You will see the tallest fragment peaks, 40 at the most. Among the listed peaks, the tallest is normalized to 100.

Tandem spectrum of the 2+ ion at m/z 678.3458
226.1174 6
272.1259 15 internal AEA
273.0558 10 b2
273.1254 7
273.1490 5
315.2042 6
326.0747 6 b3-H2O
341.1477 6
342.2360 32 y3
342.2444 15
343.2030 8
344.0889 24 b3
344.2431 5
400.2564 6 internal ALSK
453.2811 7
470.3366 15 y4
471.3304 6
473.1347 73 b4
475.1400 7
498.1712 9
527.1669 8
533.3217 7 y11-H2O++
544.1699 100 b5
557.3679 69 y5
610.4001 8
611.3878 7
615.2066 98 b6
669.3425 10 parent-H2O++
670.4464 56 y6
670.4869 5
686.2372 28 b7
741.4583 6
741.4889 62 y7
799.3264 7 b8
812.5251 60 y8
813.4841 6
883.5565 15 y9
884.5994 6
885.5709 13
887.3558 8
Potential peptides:
1) C[+39.9949]EAEAAALSKPLL | 75%

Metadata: This sample is of Caulobacter vibrioides NA1000 origin. Sample conditions: strain: NA1000; medium: PYE. Digestion of the proteins employed trypsin. Instrument: timsTOF Pro.